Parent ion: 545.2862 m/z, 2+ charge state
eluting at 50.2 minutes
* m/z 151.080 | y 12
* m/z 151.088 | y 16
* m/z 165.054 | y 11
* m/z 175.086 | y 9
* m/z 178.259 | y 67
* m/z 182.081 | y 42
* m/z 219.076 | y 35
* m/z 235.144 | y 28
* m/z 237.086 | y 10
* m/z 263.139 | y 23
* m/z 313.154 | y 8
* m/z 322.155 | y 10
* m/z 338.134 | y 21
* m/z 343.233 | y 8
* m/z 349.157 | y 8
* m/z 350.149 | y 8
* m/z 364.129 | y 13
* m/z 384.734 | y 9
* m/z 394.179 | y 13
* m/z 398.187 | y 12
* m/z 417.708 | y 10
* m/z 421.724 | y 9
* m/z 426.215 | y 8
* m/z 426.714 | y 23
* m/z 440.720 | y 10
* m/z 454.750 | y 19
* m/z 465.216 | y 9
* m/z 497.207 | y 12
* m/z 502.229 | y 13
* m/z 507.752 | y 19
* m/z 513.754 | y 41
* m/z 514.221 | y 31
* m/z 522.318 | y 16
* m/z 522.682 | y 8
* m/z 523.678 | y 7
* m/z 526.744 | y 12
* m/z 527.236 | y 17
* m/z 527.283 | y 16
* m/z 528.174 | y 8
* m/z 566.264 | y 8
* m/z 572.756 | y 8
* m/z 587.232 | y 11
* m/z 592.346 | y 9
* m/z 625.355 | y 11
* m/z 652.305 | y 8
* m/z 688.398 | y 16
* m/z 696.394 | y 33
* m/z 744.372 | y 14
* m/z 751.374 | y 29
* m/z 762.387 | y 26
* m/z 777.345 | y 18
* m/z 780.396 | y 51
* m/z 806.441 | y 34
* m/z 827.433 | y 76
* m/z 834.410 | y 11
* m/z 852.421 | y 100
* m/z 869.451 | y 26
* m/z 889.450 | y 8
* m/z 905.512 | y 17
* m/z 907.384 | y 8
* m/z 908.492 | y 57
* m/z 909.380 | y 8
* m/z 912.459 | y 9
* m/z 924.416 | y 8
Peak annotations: 908.492 (b8), 182.081 (y1), 696.394 (y6), 454.750 (b8 2+), 394.179 (b3), 625.355 (y5), 465.216 (b4), 566.264 (b5)
Match: M(+15.99)VFATKLTY
Confidence: secure, 99%
PTMs: oxidation on M1; Chemical formula: C51H80N10O14S; Precursor error: +0.2 ppm; Bonds covered: 4 of 8; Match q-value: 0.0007; Order taken from the database: M1-F3, K6-T8

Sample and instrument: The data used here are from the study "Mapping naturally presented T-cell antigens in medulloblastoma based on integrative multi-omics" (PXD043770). Origin (species): Homo sapiens. Sample conditions: material: brain tumor tissue; clinical group: medulloblastoma; extract: HLA class I immunoprecipitation (W6/32). Peptides analyzed as is, no protease digest. MS/MS on Orbitrap Fusion Lumos, fragmentation by CID.